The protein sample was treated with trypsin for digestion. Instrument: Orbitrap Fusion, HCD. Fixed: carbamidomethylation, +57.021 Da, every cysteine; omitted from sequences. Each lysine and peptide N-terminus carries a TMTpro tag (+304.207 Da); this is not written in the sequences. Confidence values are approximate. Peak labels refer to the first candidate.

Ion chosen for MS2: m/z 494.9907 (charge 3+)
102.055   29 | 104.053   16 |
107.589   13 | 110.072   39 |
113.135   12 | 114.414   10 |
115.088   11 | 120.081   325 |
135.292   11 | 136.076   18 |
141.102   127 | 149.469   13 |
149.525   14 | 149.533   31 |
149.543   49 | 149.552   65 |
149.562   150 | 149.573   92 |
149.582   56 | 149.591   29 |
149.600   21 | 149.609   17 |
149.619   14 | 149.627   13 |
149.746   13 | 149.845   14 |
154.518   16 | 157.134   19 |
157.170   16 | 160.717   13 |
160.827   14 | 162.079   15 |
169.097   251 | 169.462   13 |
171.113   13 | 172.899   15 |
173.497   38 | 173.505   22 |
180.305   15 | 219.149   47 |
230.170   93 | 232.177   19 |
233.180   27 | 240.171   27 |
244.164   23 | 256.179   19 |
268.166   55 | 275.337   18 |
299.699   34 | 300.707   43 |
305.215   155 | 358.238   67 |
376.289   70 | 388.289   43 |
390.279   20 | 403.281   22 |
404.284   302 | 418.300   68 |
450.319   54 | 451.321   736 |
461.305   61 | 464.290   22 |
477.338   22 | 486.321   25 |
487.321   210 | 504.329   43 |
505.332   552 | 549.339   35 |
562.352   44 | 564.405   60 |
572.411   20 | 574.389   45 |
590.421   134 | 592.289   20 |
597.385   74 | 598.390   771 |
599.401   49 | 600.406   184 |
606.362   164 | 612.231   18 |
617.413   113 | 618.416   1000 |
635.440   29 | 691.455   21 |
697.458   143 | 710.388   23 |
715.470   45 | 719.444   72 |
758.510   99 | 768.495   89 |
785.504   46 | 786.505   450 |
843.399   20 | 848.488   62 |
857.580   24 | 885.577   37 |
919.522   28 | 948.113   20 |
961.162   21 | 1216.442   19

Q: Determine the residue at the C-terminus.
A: Lysine [K].

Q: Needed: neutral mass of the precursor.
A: 1481.950 Da, the result of (m/z minus 1.00728) times 3.

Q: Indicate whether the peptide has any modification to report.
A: Negative.

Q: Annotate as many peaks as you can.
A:
* 618.416 = b3
* 451.321 = y1
* 505.332 = b2
* 120.081 = F immonium
* 404.284 = b1
* 487.321 = b2-H2O
* 600.406 = b3-H2O
* 305.215 = intact tag
* 697.458 = b4-H2O
* 590.421 = a3
* 768.495 = y4
* 376.289 = a1
* 564.405 = y2
* 715.470 = b4
* 477.338 = a2
* 171.113 = int. GI

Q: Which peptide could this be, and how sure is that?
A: VTIPFGIK (confidence 0.98)
Apparently also in the isolation window: LMGLEALK, charge 3, m/z 494.98; its peaks: b2 549.339, b3 606.362, y3 635.440, b4 719.444, b5 848.488, b6 919.522